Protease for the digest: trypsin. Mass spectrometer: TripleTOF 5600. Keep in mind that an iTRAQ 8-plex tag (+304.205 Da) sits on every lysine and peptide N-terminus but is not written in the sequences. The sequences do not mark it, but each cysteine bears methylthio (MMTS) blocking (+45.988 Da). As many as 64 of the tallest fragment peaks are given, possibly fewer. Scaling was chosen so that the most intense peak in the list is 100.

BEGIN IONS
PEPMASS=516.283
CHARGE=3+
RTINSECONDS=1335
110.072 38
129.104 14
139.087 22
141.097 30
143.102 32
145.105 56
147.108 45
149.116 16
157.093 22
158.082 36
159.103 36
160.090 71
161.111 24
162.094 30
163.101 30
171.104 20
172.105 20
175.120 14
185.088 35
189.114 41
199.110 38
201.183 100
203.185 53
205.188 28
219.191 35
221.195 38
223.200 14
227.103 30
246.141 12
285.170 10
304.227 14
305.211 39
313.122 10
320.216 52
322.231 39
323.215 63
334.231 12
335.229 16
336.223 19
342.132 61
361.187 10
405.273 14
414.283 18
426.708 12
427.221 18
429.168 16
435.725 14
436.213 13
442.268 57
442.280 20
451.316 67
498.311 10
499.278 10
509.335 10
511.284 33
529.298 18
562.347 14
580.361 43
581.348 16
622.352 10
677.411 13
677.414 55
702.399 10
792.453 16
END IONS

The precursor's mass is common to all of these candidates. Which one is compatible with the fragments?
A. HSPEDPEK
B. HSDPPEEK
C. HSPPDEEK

A
Matched b and y fragment ions: 6 for A, 4 for B and 4 for C.

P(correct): 0.99
Fragment annotation: 451.316 -> y1, 580.361 -> y2, 677.414 -> y3, 792.453 -> y4, 442.268 -> b1, 529.298 -> b2, 562.347 -> y2-H2O, 511.284 -> b2-H2O, 426.708 -> b5-H2O^2+, 414.283 -> a1, 342.132 -> PED internal, 110.072 -> immonium H, 305.211 -> intact tag